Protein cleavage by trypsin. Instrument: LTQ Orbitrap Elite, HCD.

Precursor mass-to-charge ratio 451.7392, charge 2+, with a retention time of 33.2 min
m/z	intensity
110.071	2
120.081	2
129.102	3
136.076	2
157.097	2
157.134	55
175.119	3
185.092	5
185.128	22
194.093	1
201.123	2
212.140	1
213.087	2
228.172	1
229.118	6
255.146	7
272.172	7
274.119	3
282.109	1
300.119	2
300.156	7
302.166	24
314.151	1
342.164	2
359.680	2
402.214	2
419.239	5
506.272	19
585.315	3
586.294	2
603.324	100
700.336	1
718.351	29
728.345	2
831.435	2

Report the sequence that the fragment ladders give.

The 2+ precursor at m/z 451.7392 corresponds to a neutral mass of 901.464 Da.

y ions: C-terminus first, starting mass water plus a proton (19.018):
y1 175.119: +156.101 = R
y2 272.172: +97.053 = P
y3 419.239: +147.067 = F
y4 506.272: +87.033 = S
y5 603.324: +97.052 = P
y6 718.351: +115.027 = D
y7 831.435: +113.084 = L/I
Last y ion to MH+: 71.04 = A

Here is the b series, read from the N-terminus and starting from a proton (1.007):
b2 185.128: +184.121 = a mass that would fit A + L/I
b3 300.156: +115.028 = D

We match the spectrum to ALDPSFPR, calculated mass 901.466 Da. The steps do not tell L from I, so the letters chosen there are not shown by the ladders.

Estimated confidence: confident, 99%
Annotated peaks:
F immonium	120.081
int(PS-CO)	157.097
a2	157.134
y1	175.119
int(PS)	185.092
b2	185.128
int(LD-CO)	201.123
int(DP)	213.087
int(LD)	229.118
y2-NH3	255.146
y2	272.172
int(DPS-H2O)	282.109
int(DPS)	300.119
b3	300.156
y5 2+	302.166
y6 2+	359.680
y3-NH3	402.214
y3	419.239
y4	506.272
y5-H2O	585.315
y5-NH3	586.294
y5	603.324
y6-H2O	700.336
y6	718.351
y7	831.435